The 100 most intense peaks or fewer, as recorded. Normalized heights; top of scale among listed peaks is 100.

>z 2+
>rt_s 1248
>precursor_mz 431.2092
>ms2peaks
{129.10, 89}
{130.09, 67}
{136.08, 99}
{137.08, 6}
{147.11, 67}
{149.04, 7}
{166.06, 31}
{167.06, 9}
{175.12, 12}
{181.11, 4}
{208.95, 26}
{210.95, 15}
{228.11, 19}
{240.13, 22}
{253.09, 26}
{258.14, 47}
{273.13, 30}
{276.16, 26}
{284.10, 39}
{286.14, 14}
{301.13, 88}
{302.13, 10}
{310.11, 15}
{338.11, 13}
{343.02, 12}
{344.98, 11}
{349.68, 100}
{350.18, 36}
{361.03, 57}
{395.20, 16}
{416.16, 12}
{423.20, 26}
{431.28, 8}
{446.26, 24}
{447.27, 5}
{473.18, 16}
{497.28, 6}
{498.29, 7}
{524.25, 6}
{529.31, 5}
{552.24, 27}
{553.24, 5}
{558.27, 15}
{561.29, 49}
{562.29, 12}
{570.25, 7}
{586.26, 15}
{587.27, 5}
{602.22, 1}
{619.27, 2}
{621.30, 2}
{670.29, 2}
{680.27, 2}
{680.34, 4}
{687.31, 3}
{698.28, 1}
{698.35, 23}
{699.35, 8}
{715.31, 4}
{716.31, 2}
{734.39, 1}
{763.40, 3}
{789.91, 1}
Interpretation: YHDGIEK
Chance of being right: 0.99
Formula: C38H56N10O13
Theoretical neutral mass: 860.4028 Da
Precursor mass error: +1.2 ppm
Measured neutral mass: 860.404 Da
Stretches of unproven order: none
Marked peaks: y1 at 147.11 | y2 at 276.16 | y4 at 446.26 | y5 at 561.29 | y6 at 698.35 | y6++ at 349.68 | b2 at 301.13 | b3 at 416.16 | b4 at 473.18 | b5 at 586.26 | b6 at 715.31 | y1-H2O at 129.10 | y1-NH3 at 130.09 | y2-H2O at 258.14 | y6-H2O at 680.34 | a2 at 273.13 | a5 at 558.27 | a6 at 687.31 | int HD at 253.09 | int DGI at 286.14 | int HDG at 310.11 | int HDGI at 423.20 | Imm-Y at 136.08 | Imm-Y 13C at 137.08 | b2 13C at 302.13 | y6++ 13C at 350.18 | y4 13C at 447.27 | y5 13C at 562.29 | b5 13C at 587.27 | y6 13C at 699.35 | b6 13C at 716.31

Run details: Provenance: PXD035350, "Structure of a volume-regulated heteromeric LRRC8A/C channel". Organisms in this study: Homo sapiens and Mus musculus. Peptides were generated by digestion with trypsin. These spectra were measured on Orbitrap Exploris 480.